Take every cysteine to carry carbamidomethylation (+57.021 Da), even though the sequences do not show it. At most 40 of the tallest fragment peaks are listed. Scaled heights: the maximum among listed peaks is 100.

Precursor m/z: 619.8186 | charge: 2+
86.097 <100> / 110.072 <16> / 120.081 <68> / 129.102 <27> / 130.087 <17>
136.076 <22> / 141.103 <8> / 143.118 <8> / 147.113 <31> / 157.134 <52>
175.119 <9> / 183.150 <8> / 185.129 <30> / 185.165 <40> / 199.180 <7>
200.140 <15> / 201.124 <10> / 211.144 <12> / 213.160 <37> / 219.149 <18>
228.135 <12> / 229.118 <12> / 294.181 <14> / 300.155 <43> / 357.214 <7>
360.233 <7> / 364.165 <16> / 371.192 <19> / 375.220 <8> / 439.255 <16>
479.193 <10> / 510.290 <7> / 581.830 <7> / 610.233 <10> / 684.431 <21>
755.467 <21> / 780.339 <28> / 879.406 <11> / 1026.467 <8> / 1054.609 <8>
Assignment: VLFVGLMDCGK
Confidence: 99%
Other possibilities: none close
Elemental formula: C55H91N13O15S2
Monoisotopic mass: 1237.6199 Da
Intensity explained: 49%
Bonds covered: 7 of 10
Protein match: ADP-ribosylation factor-related protein 1 (CELE_R186.3, Q22013)
Position in protein: 41-51
Protein's organism: Caenorhabditis elegans
Measured neutral mass: 1237.623 Da
Order not shown by the fragments: V1-L2, G5-L6, C9-G10
Identified fragments:
86.097 <100> imm L/I / 110.072 <16> none / 120.081 <68> imm F / 129.102 <27> y1-H2O / 130.087 <17> y1-NH3
136.076 <22> none / 141.103 <8> none / 143.118 <8> none / 147.113 <31> y1 / 157.134 <52> none
175.119 <9> none / 183.150 <8> none / 185.129 <30> none / 185.165 <40> a2 / 199.180 <7> none
200.140 <15> none / 201.124 <10> none / 211.144 <12> none / 213.160 <37> b2 / 219.149 <18> none
228.135 <12> none / 229.118 <12> none / 294.181 <14> none / 300.155 <43> none / 357.214 <7> none
360.233 <7> none / 364.165 <16> y3 / 371.192 <19> none / 375.220 <8> none / 439.255 <16> none
479.193 <10> y4 / 510.290 <7> none / 581.830 <7> none / 610.233 <10> y5 / 684.431 <21> none
755.467 <21> none / 780.339 <28> y7 / 879.406 <11> y8 / 1026.467 <8> y9 / 1054.609 <8> none

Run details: Species in the dataset: Caenorhabditis elegans and Homo sapiens. The digestion used trypsin. Mass spectrometer: Q Exactive HF. Fragmentation method: HCD.